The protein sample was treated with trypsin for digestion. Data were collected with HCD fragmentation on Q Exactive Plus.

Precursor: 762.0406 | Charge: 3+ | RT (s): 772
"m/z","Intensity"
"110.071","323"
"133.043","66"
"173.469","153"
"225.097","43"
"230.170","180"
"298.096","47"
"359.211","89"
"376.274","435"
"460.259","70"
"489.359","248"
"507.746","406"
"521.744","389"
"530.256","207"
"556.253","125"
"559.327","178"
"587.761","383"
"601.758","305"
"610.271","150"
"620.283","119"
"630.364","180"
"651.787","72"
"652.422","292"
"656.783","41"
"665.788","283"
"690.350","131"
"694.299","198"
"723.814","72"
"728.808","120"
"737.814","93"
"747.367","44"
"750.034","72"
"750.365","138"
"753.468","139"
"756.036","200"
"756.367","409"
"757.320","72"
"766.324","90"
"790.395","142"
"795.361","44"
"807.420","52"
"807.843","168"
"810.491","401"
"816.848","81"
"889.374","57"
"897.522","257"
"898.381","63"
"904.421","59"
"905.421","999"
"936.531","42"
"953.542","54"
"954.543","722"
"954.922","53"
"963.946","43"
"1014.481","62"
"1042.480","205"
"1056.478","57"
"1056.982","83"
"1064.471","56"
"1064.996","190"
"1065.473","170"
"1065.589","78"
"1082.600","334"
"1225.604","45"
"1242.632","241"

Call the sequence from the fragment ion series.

From precursor m/z 762.0406 and charge 3+, the neutral mass comes to 2283.100 Da.

With water plus a proton (19.018) as the starting point, the y ladder from the C-terminus reads:
y1 376.274: +357.256 = K(+229.16)
y2 489.359: +113.085 = L/I
y3 652.422: +163.063 = Y
y4 753.468: +101.046 = T
y5 810.491: +57.023 = G
y6 897.522: +87.031 = S
y7 954.543: +57.021 = G
y8 1082.600: +128.057 = Q
y9 1242.632: +160.032 = C(+57.02)
Whole peptide (MH+) minus the last y ion: 1041.48 = a stretch of undetermined residues

b-ion series, N-terminus onward, starting at 1.007 (a proton):
b1 359.211: +358.204 = E with the terminal +229.16
b2 460.259: +101.048 = T
b3 559.327: +99.068 = V
b4 630.364: +71.037 = A
b5 790.395: +160.031 = C(+57.02)
b6 905.421: +115.026 = D
b7 1042.480: +137.059 = H

The match is [TMT6plex]-ETVAC[Carbamidomethyl]DHC[Carbamidomethyl]QGSGTYIK[TMT6plex] (calculated mass 2283.103 Da). The steps do not tell L from I, so the letters chosen there are not shown by the ladders.

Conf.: almost certain
Assigned peaks:
  110.071 Imm-H
  133.043 Imm-C(cam)
  230.170 intact tag
  298.096 HC[Carbamidomethyl] internal
  359.211 b1
  376.274 y1
  460.259 b2
  489.359 y2
  521.744 b7++
  559.327 b3
  601.758 b8++
  630.364 b4
  652.422 y3
  656.783 b9-H2O++
  665.788 b9++
  690.350 y10++
  694.299 b10++
  728.808 b11-H2O++
  737.814 b11++
  753.468 y4
  756.036 precursor-H2O+++
  756.367 precursor-NH3+++
  757.320 b12-H2O++
  766.324 b12++
  790.395 b5
  807.843 b13-H2O++
  810.491 y5
  816.848 b13++
  889.374 b14-H2O++
  897.522 y6
  898.381 b14++
  904.421 y14-NH3++
  905.421 b6
  936.531 y7-H2O
  954.543 y7
  954.922 b15++
  1014.481 a7
  1042.480 b7
  1082.600 y8
  1225.604 y9-NH3
  1242.632 y9